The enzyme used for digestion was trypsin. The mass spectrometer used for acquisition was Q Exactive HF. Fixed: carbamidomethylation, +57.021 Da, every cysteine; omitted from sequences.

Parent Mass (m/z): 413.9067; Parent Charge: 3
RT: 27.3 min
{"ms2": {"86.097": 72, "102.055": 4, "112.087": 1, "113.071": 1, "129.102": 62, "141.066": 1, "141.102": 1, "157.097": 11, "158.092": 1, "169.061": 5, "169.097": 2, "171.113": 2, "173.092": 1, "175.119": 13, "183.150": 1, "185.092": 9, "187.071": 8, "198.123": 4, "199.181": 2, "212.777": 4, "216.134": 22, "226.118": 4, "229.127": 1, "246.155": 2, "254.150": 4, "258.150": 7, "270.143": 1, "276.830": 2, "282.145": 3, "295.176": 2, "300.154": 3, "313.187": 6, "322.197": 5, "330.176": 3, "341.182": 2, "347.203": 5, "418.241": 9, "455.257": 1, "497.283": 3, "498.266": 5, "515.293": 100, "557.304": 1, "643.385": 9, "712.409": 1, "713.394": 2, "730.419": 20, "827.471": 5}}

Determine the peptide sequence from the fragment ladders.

With a charge of 3+, the precursor at m/z 413.9067 amounts to 1238.698 Da as a neutral molecule.

The y ions, taken from the C-terminus, build up from water plus a proton (19.018):
y1 175.119: +156.101 = R
y2 246.155: +71.036 = A
y3 347.203: +101.048 = T
y4 418.241: +71.038 = A
y5 515.293: +97.052 = P
y6 643.385: +128.092 = K
y7 730.419: +87.034 = S
y8 827.471: +97.052 = P
From the final y ion to the full peptide (MH+): 412.23 = a stretch that the mass alone does not identify

Reading the b ions from the N-terminus, with a proton (1.007) as the start:
b 187.071: +186.064 = possibly W, or A + D, or E + G (order not shown)
b 300.154: +113.083 = L/I

Across the two ladders, b 300.154 to the complement of y 827.471: 113.09 = L/I

Partial sequence: (186.064 Da)LLPSKPATAR. L = Leu or Ile.

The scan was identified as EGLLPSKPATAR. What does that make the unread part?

186.064: EG, 186.064 by calculation
Whole peptide: calculated 1238.698 Da, measured 1238.698.

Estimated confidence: 0.99
Interpreted peaks: 86.097: imm. L/I, 102.055: a1+, 112.087: imm. R-NH3, 141.102: int. PA-CO, 157.097: int. PS-CO, 158.092: y1-NH3+, 169.061: b2-H2O+, 169.097: int. PA, 171.113: int. GL, 173.092: int. AT, 175.119: y1+, 185.092: int. PS, 187.071: b2+, 198.123: int. SK-H2O, 216.134: int. SK, 229.127: y2-NH3+, 246.155: y2+, 258.150: y5++, 270.143: int. PAT, 282.145: b3-H2O+, 295.176: int. PSK-H2O, 300.154: b3+, 313.187: int. PSK, 322.197: y6++, 330.176: y3-NH3+, 341.182: int. PATA, 347.203: y3+, 418.241: y4+, 497.283: y5-H2O+, 498.266: y5-NH3+, 515.293: y5+, 643.385: y6+, 712.409: y7-H2O+, 713.394: y7-NH3+, 730.419: y7+, 827.471: y8+